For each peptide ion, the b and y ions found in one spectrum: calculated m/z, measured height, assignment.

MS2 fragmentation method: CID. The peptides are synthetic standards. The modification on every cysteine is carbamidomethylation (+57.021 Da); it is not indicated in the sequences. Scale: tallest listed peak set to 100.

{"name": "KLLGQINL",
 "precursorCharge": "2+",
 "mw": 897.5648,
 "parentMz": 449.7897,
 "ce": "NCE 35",
 "peaks": [[132.102, 8, "y1"], [242.186, 18, "b2"], [246.145, 56, "y2"], [327.221, 3, "b6^2+"], [355.270, 57, "b3"], [359.229, 72, "y3"], [384.242, 57, "b7^2+"], [412.292, 16, "b4"], [487.287, 5, "y4"], [540.350, 92, "b5"], [544.309, 46, "y5"], [653.434, 100, "b6"], [657.393, 30, "y6"], [767.477, 75, "b7"]]}

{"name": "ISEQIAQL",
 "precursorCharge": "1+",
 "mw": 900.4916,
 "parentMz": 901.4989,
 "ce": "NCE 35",
 "peaks": [[331.198, 1, "y3"], [444.282, 4, "y4"], [458.225, 14, "b4"], [571.309, 31, "b5"], [572.340, 6, "y5"], [642.346, 40, "b6"], [701.383, 6, "y6"], [770.404, 100, "b7"], [788.415, 8, "y7"]]}

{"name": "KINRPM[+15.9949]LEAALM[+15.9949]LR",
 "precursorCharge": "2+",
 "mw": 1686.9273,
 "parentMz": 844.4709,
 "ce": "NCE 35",
 "peaks": [[288.203, 13, "y2"], [356.229, 11, "b3"], [435.238, 9, "y3"], [499.776, 3, "b8^2+"], [512.330, 6, "b4"], [535.295, 2, "b9^2+"], [548.323, 16, "y4"], [588.809, 10, "y10^2+"], [619.360, 16, "y5"], [627.355, 7, "b11^2+"], [666.860, 6, "y11^2+"], [690.397, 17, "y6"], [700.873, 3, "b12^2+"], [723.881, 18, "y12^2+"], [756.419, 12, "b6"], [757.415, 13, "b13^2+"], [780.423, 100, "y13^2+"], [819.439, 32, "y7"], [869.503, 2, "b7"], [932.523, 4, "y8"], [998.545, 7, "b8"], [1069.582, 6, "b9"], [1079.559, 9, "y9"], [1140.619, 5, "b10"], [1176.612, 73, "y10"], [1253.703, 12, "b11"], [1332.713, 16, "y11"], [1400.739, 5, "b12"], [1513.823, 4, "b13"], [1559.840, 2, "y13"]]}

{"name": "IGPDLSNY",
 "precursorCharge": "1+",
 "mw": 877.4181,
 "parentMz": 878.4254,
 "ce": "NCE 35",
 "peaks": [[296.124, 3, "y2"], [383.156, 17, "y3"], [496.240, 32, "y4"], [583.309, 14, "b6"], [697.352, 40, "b7"], [708.320, 100, "y6"], [765.341, 18, "y7"]]}